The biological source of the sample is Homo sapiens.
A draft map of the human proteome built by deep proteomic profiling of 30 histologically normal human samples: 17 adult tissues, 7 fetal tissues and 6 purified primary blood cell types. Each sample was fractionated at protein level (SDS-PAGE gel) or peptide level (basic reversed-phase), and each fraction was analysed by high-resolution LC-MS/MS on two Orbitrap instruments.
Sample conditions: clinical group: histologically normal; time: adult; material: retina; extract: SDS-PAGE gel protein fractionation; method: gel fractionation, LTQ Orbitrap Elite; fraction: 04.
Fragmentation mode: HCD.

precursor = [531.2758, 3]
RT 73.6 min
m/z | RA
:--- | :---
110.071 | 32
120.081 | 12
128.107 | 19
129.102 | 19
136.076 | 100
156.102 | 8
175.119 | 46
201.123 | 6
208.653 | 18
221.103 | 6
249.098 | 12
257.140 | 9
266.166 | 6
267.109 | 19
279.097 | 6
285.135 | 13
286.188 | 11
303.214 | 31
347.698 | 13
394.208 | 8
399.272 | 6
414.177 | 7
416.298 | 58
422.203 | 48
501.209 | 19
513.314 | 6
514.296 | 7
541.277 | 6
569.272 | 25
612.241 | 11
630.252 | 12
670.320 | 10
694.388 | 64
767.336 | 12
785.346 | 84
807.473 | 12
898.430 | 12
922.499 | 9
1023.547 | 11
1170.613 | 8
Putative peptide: (+42.01)-LEHFTDLYDIKR - 0.99
PTMs: acetylation on the N-terminus; Molecular formula: C73H110N18O22; Error: +0.9 ppm; Backbone bonds with an ion: 10 of 11; Source protein: Clathrin heavy chain 1 (CLTC, Q00610); Position in protein: 627-638; Protein's organism: Homo sapiens; Residues whose order the peaks leave open: E2-H3
Explained peaks: 175.119: y1, 303.214: y2, 416.298: y3, 208.653: y3 2+, 266.166: y4 2+, 694.388: y5, 347.698: y5 2+, 807.473: y6, 922.499: y7, 1023.547: y8, 1170.613: y9, 156.102: b1, 422.203: b3, 569.272: b4, 670.320: b5, 785.346: b6, 898.430: b7, 286.188: y2-NH3, 399.272: y3-NH3, 513.314: y4-H2O, 514.296: y4-NH3, 767.336: b6-H2O, 128.107: a1, 394.208: a3, 541.277: a4, 249.098: int EH-H2O, 257.140: int HF-CO, 267.109: int EH, 279.097: int YD, 285.135: int HF, 414.177: int EHF, 501.209: int HFTD, 110.071: imm H, 120.081: imm F, 136.076: imm Y